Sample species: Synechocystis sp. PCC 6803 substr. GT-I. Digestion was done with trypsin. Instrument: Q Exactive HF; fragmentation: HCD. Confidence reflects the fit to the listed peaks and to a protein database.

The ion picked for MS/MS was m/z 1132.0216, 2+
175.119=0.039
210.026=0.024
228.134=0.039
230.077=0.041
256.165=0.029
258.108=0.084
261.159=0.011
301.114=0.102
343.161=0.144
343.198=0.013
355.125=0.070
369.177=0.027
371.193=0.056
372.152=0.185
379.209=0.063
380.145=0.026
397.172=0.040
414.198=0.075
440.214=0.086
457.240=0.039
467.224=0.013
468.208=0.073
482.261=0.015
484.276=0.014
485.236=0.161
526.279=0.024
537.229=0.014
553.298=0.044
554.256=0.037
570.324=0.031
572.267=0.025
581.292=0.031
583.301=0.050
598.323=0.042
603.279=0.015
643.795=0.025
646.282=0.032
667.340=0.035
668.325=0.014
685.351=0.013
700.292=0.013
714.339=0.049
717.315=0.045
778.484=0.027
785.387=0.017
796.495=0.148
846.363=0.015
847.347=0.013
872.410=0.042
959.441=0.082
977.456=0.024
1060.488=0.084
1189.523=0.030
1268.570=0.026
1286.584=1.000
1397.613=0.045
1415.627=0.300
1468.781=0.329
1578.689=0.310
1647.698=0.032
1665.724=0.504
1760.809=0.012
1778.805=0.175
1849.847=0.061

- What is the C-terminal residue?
  Arginine, written R.

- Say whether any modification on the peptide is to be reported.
  None.

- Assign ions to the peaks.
  y1 175.119
b2 228.134
internal-ND 230.077
internal-AAL 256.165
internal-DAA 258.108
internal-NDA 301.114
b3 343.161
internal-AALS 343.198
internal-DAAL 371.193
internal-NDAA 372.152
y3 379.209
internal-SYE 380.145
b4-NH3 397.172
b4 414.198
a5 457.240
b5-H2O 467.224
b5-NH3 468.208
b5 485.236
y4 526.279
a6 570.324
b6-NH3 581.292
y5 583.301
b6 598.323
y12++ 643.795
b7-H2O 667.340
b7-NH3 668.325
b7 685.351
y6 714.339
y8 872.410
y9 959.441
b9 977.456
y10 1060.488
y11 1189.523
y12-H2O 1268.570
y12 1286.584
y13-H2O 1397.613
y13 1415.627
y14 1578.689
y15-H2O 1647.698
y15 1665.724
y16-H2O 1760.809
y16 1778.805
y17 1849.847

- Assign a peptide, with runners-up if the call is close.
  LNDAALSYEPETSSAMGFGFR (0.98)

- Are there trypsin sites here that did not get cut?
  None.